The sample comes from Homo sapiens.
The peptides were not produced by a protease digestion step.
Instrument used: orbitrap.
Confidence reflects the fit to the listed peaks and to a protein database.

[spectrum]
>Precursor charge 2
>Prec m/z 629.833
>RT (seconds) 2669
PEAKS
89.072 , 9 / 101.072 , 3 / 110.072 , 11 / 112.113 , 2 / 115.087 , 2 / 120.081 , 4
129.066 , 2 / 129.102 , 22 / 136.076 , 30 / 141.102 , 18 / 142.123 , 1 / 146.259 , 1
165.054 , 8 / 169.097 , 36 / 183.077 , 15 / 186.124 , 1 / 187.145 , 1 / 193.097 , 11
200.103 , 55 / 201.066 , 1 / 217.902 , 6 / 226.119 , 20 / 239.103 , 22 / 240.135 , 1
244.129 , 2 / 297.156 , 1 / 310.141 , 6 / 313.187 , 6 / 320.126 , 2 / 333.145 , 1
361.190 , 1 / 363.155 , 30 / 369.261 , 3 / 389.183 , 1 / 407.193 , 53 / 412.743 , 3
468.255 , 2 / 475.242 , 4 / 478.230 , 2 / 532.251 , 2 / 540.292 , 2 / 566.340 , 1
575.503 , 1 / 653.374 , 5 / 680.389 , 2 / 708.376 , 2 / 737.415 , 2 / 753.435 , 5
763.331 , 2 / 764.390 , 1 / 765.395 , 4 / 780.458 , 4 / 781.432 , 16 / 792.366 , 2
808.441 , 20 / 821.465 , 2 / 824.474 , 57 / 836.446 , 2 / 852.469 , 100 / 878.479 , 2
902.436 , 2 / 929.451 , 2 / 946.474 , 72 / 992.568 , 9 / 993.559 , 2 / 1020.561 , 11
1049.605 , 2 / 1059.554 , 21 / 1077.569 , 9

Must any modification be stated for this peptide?
No, nothing to report.

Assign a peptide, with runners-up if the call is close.
AQLPRNTAPAGY (very high, 99%)

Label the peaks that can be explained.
{"101.072": "imm(Q)", "129.066": "AG internal", "136.076": "imm(Y)", "141.102": "AP-CO internal", "169.097": "AP internal", "183.077": "b2-NH3", "200.103": "b2", "226.119": "PAG internal", "239.103": "y2", "240.135": "APA internal", "297.156": "APAG internal", "310.141": "y3", "313.187": "b3", "389.183": "y4-H2O", "407.193": "y4", "478.230": "y5", "540.292": "PRNTA internal", "566.340": "b5", "680.389": "b6", "753.435": "a7", "781.432": "b7", "824.474": "a8", "852.469": "b8", "929.451": "y9-NH3", "946.474": "y9", "992.568": "a10", "1020.561": "b10", "1059.554": "y10"}

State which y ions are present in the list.
y2, y3, y4, y5, y9 and y10.

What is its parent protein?
Zinc finger protein-like 1 (ZFPL1, O95159), residues 84 to 95.